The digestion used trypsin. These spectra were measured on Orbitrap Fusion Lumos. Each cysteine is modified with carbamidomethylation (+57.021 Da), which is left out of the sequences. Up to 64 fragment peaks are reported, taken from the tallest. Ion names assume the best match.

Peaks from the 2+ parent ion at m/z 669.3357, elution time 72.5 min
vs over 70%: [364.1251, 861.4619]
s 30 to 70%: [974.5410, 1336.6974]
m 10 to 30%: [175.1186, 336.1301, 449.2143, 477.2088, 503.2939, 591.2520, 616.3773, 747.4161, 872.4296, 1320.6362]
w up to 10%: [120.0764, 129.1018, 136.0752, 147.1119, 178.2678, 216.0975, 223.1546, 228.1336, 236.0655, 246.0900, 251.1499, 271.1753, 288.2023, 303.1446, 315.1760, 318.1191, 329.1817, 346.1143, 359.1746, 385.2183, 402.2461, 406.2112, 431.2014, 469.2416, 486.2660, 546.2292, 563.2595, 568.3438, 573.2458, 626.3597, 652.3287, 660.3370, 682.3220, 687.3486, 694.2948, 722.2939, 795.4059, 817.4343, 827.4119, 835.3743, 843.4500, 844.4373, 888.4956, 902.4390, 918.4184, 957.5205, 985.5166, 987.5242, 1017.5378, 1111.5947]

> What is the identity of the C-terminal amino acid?
Arginine, R.

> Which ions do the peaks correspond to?
175.1186 y1 +R | 288.2023 y2 +L | 402.2461 y3 +N | 503.2939 y4 +T | 616.3773 y5 +I | 747.4161 y6 +M | 861.4619 y7 +N | 974.5410 y8 +I | 1111.5947 y9 +H | 364.1251 b3 +[Gln->pyro-Glu]-QDH | 477.2088 b4 +I | 591.2520 b5 +N | 722.2939 b6 +M | 835.3743 b7 +I | 271.1753 y2-NH3 | 385.2183 y3-NH3 | 486.2660 y4-NH3 | 843.4500 y7-H2O | 844.4373 y7-NH3 | 957.5205 y8-NH3 | 346.1143 b3-H2O | 573.2458 b5-H2O | 918.4184 b8-H2O | 336.1301 a3 | 449.2143 a4 | 563.2595 a5 | 694.2948 a6 | 216.0975 internal-TN | 223.1546 internal-HI-CO | 228.1336 internal-IN | 246.0900 internal-NM | 251.1499 internal-HI | 329.1817 internal-ITN | 359.1746 internal-INM

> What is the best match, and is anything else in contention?
[Gln->pyro-Glu]-QDHINMITNLR
ID confidence: 99%

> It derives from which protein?
pyruvate kinase (g.37665, A0A1B6G4M4, Cuerna arida), residues 88 to 98; number of other genes with the same peptide: 1.

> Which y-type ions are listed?
y1, y2, y3, y4, y5, y6, y7, y8 and y9.

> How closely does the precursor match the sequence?
By calculation the m/z is 669.3352, which means an error of +0.8 ppm.

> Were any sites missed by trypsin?
No missed sites.